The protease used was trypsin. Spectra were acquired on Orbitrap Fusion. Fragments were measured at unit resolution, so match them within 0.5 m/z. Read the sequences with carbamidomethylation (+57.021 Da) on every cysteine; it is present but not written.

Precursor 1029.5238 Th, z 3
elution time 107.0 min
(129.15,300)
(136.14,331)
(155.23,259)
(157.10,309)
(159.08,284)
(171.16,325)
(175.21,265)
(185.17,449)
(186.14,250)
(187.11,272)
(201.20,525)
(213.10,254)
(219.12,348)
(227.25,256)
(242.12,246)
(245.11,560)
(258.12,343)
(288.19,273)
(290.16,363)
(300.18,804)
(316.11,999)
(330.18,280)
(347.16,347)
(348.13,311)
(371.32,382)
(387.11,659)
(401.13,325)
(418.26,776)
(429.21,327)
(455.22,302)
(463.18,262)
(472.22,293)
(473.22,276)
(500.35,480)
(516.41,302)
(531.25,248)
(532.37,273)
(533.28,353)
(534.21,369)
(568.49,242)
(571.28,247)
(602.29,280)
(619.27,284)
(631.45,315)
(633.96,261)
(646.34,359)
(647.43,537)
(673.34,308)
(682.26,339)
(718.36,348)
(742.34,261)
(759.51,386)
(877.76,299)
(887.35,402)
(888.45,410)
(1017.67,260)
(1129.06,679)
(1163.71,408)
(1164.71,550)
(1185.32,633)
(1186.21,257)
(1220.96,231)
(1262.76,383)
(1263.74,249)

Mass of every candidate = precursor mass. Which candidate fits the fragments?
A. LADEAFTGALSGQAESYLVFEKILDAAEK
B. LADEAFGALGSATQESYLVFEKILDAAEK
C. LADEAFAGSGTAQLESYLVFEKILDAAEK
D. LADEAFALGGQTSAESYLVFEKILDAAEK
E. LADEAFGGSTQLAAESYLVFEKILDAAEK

The answer is D. b and y ions with a match: 17 for A, 18 for B, 19 for C, 21 for D and 17 for E.

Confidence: 99%
Assignments: [(300.18, "b3"), (418.26, "y4"), (1129.06, "y21++"), (1185.32, "y22++"), (1164.71, "b22++"), (647.43, "b6"), (500.35, "b5"), (185.17, "b2"), (888.45, "b9"), (1163.71, "y10"), (759.51, "y7"), (1262.76, "y11"), (646.34, "y6"), (533.28, "y5"), (718.36, "b7"), (347.16, "y3"), (136.14, "Imm-Y"), (429.21, "b4"), (157.10, "a2"), (129.15, "y1-H2O"), (877.76, "y15++"), (472.22, "a5"), (619.27, "a6"), (330.18, "y3-NH3"), (742.34, "y7-NH3"), (1263.74, "y11 iso1"), (1220.96, "y23++ or b23++")]